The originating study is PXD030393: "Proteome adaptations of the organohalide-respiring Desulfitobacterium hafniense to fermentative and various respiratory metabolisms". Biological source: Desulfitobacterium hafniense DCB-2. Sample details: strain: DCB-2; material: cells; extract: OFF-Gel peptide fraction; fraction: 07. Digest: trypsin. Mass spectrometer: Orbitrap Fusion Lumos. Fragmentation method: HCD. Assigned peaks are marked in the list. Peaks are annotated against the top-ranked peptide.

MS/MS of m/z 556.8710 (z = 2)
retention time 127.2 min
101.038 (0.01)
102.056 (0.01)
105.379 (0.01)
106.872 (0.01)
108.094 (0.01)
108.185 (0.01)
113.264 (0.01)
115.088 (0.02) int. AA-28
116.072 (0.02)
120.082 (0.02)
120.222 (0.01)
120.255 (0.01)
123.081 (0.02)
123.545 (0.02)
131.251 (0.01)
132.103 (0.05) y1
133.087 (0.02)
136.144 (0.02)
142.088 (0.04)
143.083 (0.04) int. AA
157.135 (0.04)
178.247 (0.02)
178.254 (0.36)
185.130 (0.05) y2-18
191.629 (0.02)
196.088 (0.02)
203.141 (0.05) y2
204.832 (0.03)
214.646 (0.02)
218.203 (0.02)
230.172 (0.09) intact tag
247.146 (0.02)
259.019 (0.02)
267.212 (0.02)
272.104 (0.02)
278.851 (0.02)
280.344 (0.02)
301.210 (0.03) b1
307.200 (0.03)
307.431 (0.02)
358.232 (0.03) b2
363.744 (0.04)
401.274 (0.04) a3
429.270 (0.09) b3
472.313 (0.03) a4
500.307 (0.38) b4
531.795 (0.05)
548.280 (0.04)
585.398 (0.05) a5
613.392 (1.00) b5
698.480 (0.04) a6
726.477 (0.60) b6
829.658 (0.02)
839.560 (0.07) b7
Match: (tmt)-AGAALILAAL (99%)
Calculated monoisotopic mass: 1111.7168 Da; Precursor mass error: +9.6 ppm; Bonds covered: 9 of 9; Protein: UDP-N-acetylglucosamine 1-carboxyvinyltransferase (murA, B8FZ31); Organism: Desulfitobacterium hafniense; Measured neutral mass: 1111.727 Da